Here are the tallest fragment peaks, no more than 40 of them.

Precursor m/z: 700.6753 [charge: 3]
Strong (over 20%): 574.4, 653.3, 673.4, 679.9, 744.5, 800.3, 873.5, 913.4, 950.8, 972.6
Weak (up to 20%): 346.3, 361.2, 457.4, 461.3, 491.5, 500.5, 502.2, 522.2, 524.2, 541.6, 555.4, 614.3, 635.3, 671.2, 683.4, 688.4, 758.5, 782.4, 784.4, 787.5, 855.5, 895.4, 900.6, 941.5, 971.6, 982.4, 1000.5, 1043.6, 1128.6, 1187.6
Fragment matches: 346.3 [y4], 461.3 [y5], 574.4 [y6], 673.4 [y7], 744.5 [y8], 873.5 [y9], 972.6 [y10], 1187.6 [y12], 971.6 [y18++], 361.2 [b3], 524.2 [b4], 653.3 [b5], 800.3 [b6], 457.4 [b7++], 1000.5 [b8], 1128.6 [b9], 614.3 [b10++], 855.5 [y9-H2O], 635.3 [b5-H2O], 782.4 [b6-H2O], 895.4 [b7-H2O], 982.4 [b8-H2O], 913.4 [b7 or b16++]
Interpretation: [+57.0215]-TSDYEFLSQVEAVIDAGAK (0.80); alternatively TSD[+57.0215]YEFLSQVEAVIDAGAK (0.05)
These differ only in where the modification sits.

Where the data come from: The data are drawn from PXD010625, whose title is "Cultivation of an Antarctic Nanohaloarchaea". Sample conditions: run type: fraction series; organism: Candidatus Nanohaloarchaeum antarcticus with Halorubrum lacusprofundi (enrichment co-culture); material: cells (whole cell protein extract); extract: SDS-PAGE gel slice, in-gel trypsin digest; fraction: gel slice below 52 kDa. Proteins were subjected to digestion with trypsin. The mass spectrometer was Orbitrap Fusion Lumos. Fragment masses are of low resolution, good to about 0.5 m/z.